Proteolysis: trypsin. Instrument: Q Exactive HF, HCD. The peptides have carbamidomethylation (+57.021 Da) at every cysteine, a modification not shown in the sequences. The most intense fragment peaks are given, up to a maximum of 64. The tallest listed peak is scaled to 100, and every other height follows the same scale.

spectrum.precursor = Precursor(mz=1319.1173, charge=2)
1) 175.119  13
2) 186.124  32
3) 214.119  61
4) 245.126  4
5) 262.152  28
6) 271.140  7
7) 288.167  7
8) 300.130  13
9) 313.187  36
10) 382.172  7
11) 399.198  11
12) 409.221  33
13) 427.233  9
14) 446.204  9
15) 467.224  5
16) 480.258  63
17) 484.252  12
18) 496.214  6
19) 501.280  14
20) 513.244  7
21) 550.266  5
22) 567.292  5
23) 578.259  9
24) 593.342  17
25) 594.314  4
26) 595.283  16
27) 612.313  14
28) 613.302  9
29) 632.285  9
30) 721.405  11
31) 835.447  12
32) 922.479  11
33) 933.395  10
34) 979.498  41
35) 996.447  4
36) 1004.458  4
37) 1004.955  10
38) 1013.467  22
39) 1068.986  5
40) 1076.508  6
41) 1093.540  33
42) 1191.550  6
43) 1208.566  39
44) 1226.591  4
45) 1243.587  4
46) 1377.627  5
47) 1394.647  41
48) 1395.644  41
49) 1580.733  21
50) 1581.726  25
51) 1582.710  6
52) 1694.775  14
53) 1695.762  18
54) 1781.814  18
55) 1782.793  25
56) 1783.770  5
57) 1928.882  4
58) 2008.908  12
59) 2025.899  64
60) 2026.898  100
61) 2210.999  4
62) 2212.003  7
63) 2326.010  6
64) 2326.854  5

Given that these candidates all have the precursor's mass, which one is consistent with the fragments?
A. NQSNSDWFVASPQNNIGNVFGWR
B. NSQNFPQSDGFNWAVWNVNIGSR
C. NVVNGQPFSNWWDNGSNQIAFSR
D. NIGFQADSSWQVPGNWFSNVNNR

Select C (NVVNGQPFSNWWDNGSNQIAFSR).

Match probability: 99%
Peak labels:
m/z 175.119: y1
m/z 186.124: a2
m/z 214.119: b2
m/z 245.126: y2-NH3
m/z 262.152: y2
m/z 271.140: VNG internal
m/z 300.130: NGQ internal
m/z 313.187: b3
m/z 399.198: VNGQ internal
m/z 409.221: y3
m/z 427.233: b4
m/z 446.204: PFSN internal
m/z 467.224: b5-NH3
m/z 480.258: y4
m/z 484.252: b5
m/z 593.342: y5
m/z 595.283: b6-NH3
m/z 612.313: b6
m/z 632.285: PFSNW internal
m/z 721.405: y6
m/z 835.447: y7
m/z 922.479: y8
m/z 979.498: y9
m/z 1004.458: y17-H2O 2+
m/z 1004.955: y17-NH3 2+
m/z 1013.467: y17 2+
m/z 1068.986: y18-NH3 2+
m/z 1076.508: y10-NH3
m/z 1093.540: y10
m/z 1191.550: y11-NH3
m/z 1208.566: y11
m/z 1243.587: b11
m/z 1377.627: y12-NH3
m/z 1394.647: y12
m/z 1395.644: y12 isotope
m/z 1580.733: y13
m/z 1581.726: y13 isotope
m/z 1694.775: y14
m/z 1781.814: y15
m/z 1928.882: y16
m/z 2008.908: y17-NH3
m/z 2026.898: b18-H2O
m/z 2210.999: y19
m/z 2212.003: b20-NH3